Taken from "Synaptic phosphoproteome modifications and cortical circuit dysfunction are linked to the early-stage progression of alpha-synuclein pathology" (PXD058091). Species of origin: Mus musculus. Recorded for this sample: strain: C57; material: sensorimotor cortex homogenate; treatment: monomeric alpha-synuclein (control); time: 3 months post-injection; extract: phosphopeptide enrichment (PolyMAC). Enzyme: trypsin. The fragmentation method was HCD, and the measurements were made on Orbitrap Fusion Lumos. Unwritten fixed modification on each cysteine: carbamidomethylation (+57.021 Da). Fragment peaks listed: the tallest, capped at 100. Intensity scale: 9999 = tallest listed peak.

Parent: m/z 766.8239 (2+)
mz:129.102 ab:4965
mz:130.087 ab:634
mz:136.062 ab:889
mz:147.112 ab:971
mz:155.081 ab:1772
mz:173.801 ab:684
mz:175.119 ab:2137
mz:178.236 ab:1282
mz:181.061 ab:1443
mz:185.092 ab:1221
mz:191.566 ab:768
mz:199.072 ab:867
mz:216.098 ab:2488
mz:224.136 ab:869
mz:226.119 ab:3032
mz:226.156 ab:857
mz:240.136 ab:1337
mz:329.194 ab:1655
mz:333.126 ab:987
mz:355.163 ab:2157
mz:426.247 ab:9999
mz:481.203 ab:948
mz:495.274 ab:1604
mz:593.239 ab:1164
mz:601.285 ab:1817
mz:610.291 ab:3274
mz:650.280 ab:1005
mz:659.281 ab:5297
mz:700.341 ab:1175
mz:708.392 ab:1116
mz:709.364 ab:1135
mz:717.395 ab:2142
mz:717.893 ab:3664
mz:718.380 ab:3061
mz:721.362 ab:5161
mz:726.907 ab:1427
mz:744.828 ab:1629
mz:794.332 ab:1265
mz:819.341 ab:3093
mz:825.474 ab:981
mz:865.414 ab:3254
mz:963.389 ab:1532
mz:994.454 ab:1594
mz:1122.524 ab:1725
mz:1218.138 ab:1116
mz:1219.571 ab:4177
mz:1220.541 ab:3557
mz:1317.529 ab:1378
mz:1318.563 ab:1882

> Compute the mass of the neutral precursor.
It comes to 1531.633 Da, via (m/z − 1.00728) × 2.

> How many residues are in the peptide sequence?
Length: 15 residues.

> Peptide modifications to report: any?
Yes, the peptide is modified: phosphorylation on S11.

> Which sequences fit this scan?
SQPGAEGSPES(ph)PPGR
Confidence: secure

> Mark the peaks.
- internal PG, 155.081
- y1, 175.119
- internal SP, 185.092
- b2-NH3, 199.072
- b2, 216.098
- internal QP, 226.119
- y3, 329.194
- internal PGAE, 355.163
- y4, 426.247
- y5-H3PO4, 495.274
- y5, 593.239
- y13-H3PO4(2+), 610.291
- y13-H2O(2+), 650.280
- y13(2+), 659.281
- y7-H3PO4, 721.362
- b9-NH3, 794.332
- y7, 819.341
- y9-H3PO4, 865.414
- y9, 963.389
- y10-H3PO4, 994.454
- y12-H3PO4, 1122.524
- y13-H3PO4, 1219.571
- y13, 1317.529

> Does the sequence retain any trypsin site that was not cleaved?
No.

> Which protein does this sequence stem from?
Muscarinic acetylcholine receptor M1 (Chrm1, P12657), residues 244 to 258.

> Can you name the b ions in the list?
b2.